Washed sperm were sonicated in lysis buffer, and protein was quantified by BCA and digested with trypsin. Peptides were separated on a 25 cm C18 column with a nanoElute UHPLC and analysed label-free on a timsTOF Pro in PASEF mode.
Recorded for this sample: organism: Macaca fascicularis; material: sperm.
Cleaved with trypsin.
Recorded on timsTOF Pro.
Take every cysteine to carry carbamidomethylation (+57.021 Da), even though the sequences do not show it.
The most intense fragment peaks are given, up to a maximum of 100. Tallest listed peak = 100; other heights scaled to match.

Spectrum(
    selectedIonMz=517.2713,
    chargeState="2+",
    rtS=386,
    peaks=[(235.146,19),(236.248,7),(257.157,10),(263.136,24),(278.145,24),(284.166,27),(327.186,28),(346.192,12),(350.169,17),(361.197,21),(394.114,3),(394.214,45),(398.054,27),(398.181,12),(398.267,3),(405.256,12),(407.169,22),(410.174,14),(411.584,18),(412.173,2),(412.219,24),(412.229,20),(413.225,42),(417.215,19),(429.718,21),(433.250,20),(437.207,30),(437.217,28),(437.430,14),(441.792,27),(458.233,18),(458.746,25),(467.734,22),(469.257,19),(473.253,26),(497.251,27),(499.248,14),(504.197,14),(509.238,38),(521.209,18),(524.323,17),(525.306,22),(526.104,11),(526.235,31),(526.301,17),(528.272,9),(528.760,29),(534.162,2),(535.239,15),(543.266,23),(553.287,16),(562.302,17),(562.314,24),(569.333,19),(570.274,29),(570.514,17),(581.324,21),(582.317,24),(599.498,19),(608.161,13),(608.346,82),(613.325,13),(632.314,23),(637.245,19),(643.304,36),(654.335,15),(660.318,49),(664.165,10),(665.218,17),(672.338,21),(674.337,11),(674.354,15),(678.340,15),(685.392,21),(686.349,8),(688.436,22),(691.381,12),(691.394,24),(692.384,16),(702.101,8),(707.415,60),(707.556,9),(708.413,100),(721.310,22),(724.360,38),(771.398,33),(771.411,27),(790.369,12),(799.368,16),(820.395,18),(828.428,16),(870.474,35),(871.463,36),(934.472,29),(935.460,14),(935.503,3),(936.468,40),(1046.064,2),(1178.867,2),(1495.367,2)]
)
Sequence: VYVM[Oxidation]LHQK
Estimated probability: 90%
Modified residues: oxidation on M4
Mass error: -14.1 ppm
Matched intensity: 20%
Bonds covered: 5 of 7
Measured neutral mass: 1032.528 Da
Matched peaks: 412.229 (y_3), 525.306 (y_4), 672.338 (y_5), 771.411 (y_6), 934.472 (y_7), 467.734 (y_7 2+), 263.136 (b_2), 509.238 (b_4), 257.157 (y_2-H2O), 394.214 (y_3-H2O), 608.346 (y_5-CH4SO), 707.415 (y_6-CH4SO), 870.474 (y_7-CH4SO)